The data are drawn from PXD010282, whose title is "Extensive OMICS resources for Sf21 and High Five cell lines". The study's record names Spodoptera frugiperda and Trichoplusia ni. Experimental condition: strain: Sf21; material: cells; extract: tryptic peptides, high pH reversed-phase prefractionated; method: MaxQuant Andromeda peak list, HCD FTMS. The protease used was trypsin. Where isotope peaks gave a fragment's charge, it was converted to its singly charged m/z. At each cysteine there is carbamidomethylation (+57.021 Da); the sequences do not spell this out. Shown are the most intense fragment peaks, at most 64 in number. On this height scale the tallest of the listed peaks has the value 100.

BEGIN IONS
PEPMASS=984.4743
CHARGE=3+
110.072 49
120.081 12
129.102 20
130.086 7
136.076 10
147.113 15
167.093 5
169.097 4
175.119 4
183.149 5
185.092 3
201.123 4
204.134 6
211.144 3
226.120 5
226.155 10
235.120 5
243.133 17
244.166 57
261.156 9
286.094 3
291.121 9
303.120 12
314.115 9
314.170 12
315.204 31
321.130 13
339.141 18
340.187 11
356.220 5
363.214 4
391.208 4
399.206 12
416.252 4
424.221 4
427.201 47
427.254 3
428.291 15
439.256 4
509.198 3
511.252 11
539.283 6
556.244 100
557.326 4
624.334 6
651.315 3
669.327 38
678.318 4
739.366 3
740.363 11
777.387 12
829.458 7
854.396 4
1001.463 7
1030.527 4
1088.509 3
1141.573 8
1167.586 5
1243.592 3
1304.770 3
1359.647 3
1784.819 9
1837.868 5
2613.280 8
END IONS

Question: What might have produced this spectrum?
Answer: NSHPIEVPVGHPSEIDEIFDDISYNK
P(correct): 99%

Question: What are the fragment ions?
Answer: 110.072 imm H, 120.081 imm F, 129.102 y1-H2O, 130.086 y1-NH3, 136.076 imm Y, 147.113 y1, 261.156 y2, 321.130 b3-H2O, 339.141 b3, 340.187 int(PIE), 391.208 int(PVGH), 424.221 y3, 439.256 int(PIEV), 511.252 y4, 624.334 y5, 678.318 b6, 739.366 y6, 777.387 b7, 854.396 y7, 1001.463 y8, 1030.527 b10, 1167.586 b11, 1243.592 y10, 1784.819 y15, 1837.868 b17, 2613.280 y23

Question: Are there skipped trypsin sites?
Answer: No.

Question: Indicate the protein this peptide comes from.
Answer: Aminopeptidase (LOC118272319, A0A9R0DLI3, Spodoptera frugiperda), residues 454 to 479; the same sequence is also encoded elsewhere (other genes: 2).

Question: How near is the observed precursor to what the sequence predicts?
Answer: From the calculated m/z, 984.4734, an error of +0.9 ppm follows.